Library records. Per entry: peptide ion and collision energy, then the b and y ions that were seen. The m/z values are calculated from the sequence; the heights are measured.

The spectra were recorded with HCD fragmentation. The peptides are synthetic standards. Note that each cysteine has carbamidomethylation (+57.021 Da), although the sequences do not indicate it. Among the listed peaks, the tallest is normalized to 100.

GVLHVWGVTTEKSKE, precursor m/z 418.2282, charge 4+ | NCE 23
148.060 / 3 y1
157.097 / 6 b2
361.190 / 1 y6++
411.714 / 6 y7++
461.248 / 1 y8++
467.577 / 12 y12+++
489.759 / 7 y9++
491.282 / 1 y4
505.272 / 100 y13+++
538.295 / 2 y14+++
582.798 / 6 y10++
632.333 / 10 y11++
692.388 / 2 b6
721.373 / 2 y6
822.420 / 2 y7

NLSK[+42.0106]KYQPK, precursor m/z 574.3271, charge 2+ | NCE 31
147.113 / 8 y1
228.134 / 39 b2
244.166 / 80 y2
315.166 / 5 b3
372.224 / 10 y3
417.248 / 7 y6++
452.748 / 7 b7++
460.764 / 53 y7++
485.272 / 2 b4
517.306 / 34 y8++
535.287 / 27 y4
663.382 / 30 y5
776.430 / 12 b6
833.488 / 28 y6
904.489 / 29 b7
920.520 / 100 y7
1033.604 / 1 y8

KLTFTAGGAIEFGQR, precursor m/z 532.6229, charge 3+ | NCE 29
175.119 / 11 y1
242.186 / 2 b2
254.137 / 7 y4++
303.178 / 5 y2
331.697 / 1 b6++
343.234 / 2 b3
360.199 / 47 y3
375.201 / 7 y6++
388.719 / 6 b8++
424.237 / 6 b9++
507.267 / 85 y4
545.301 / 1 b11++
591.350 / 5 b5
636.310 / 100 y5
662.387 / 4 b6
719.409 / 4 b7
749.394 / 21 y6
776.430 / 22 b8
820.431 / 3 y7
847.467 / 61 b9
877.453 / 2 y8
934.474 / 3 y9
960.551 / 11 b10
1089.594 / 5 b11

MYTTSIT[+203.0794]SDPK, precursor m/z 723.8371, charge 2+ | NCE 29
147.113 / 4 y1
244.166 / 100 y2
295.111 / 58 b2
359.193 / 3 y3
396.159 / 23 b3
446.225 / 14 y4
584.238 / 10 b5
697.323 / 16 b6
750.352 / 9 y5
863.436 / 5 y6
950.468 / 59 y7
1001.450 / 31 b7
1051.515 / 27 y8
1152.563 / 51 y9
1315.626 / 4 y10

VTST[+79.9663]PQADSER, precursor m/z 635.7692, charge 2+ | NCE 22
175.119 / 5 y1
201.123 / 24 b2
391.194 / 10 y3
401.688 / 12 y7++
469.169 / 20 b4
506.221 / 8 y4
535.711 / 50 y9++
577.258 / 10 y5
586.235 / 52 y10++
802.369 / 100 y7
880.345 / 5 b8
983.383 / 8 y8
1070.415 / 38 y9

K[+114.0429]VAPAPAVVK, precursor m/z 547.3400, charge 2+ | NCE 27
147.113 / 4 y1
246.181 / 8 y2
339.700 / 1 b6++
342.214 / 27 b2
345.250 / 2 y3
375.219 / 1 b7++
413.251 / 35 b3
424.753 / 2 b8++
513.340 / 11 y5
581.341 / 3 b5
584.377 / 2 y6
681.429 / 65 y7
749.430 / 6 b7
752.466 / 100 y8
848.499 / 10 b8
851.535 / 10 y9
947.567 / 5 b9